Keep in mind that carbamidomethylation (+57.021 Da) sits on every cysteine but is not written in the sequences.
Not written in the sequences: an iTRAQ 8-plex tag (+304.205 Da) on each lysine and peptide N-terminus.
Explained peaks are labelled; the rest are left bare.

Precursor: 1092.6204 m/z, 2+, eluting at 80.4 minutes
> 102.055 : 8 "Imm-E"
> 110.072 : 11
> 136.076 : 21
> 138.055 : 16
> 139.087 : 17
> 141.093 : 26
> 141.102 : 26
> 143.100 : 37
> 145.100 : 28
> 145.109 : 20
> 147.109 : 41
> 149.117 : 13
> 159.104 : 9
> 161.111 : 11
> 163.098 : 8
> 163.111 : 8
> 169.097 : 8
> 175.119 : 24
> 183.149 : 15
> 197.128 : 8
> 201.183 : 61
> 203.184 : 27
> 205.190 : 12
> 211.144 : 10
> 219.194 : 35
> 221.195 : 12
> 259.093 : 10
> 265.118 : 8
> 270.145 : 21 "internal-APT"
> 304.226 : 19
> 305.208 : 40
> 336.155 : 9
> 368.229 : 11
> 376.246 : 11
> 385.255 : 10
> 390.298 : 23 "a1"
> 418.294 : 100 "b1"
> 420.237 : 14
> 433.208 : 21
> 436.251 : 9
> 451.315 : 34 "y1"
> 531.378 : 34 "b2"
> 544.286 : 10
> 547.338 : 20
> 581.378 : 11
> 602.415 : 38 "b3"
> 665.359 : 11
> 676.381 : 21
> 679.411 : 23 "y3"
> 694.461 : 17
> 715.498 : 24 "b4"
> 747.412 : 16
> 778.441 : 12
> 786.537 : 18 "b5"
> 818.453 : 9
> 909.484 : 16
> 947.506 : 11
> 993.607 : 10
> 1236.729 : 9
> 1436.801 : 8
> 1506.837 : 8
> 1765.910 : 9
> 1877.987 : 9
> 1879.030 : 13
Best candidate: ILALAPTFEMNPMK [high, 99%]
Monoisotopic mass: 2183.2308 Da
Precursor error: -2.1 ppm
Cleavages seen: 7 of 13
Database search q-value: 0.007
Protein match: Contactin-1 (CNTN1, Q12860)
Measured neutral mass: 2183.226 Da
Residues whose order the peaks leave open: P6-N11, P12-M13
Likely also present: LQEAAELEAVELPVPIR [z=2] - 175.119 is y1 | 385.255 is y3 | 581.378 is y5 | 694.461 is y6 | 993.607 is y9 | 1506.837 is y14

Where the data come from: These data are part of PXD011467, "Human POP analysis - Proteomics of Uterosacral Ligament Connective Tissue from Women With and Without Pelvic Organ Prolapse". The sample comes from Homo sapiens. Experimental condition: material: uterosacral ligament connective tissue. For digestion, trypsin was used. MS/MS acquired on Q Exactive.